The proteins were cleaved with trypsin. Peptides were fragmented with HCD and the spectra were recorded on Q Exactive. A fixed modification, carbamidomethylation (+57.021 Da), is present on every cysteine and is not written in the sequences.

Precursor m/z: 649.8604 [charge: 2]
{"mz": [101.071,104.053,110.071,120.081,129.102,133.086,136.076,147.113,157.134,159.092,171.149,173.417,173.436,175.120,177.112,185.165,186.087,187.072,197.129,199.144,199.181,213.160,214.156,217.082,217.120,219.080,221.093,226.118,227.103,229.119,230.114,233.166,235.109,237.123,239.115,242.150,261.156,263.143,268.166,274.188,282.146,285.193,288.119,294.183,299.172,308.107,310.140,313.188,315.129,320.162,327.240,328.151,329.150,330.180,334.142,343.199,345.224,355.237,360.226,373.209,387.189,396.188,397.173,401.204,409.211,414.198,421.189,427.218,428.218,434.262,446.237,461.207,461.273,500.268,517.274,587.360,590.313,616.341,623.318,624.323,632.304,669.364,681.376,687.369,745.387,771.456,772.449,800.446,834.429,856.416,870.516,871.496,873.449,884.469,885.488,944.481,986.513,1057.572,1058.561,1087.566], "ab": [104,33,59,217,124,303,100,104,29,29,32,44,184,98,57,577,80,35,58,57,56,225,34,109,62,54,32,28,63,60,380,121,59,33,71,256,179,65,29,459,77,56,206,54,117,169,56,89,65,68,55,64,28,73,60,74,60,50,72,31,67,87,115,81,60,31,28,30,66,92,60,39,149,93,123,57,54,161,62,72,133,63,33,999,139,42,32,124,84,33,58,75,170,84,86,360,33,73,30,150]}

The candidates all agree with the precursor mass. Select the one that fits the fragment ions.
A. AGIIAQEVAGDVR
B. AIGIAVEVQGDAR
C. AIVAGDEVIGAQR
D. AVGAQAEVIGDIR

A fits best. Ion matches (b and y): 11 for A, 6 for B, 3 for C and 2 for D.

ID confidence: 0.99
Peak annotations:
| m/z | ion |
|---|---|
| 274.188 | y2 |
| 944.481 | y9 |
| 242.150 | b3 |
| 873.449 | y8 |
| 616.341 | y6 |
| 745.387 | y7 |
| 517.274 | y5 |
| 101.071 | a2 |
| 175.120 | y1 |
| 313.188 | internal IAQ |
| 1057.572 | y10 |
| 428.218 | internal AQEV |
| 446.237 | y4 |
| 327.240 | a4 |
| 355.237 | b4 |
| 214.156 | a3 |
| 856.416 | y8-NH3 |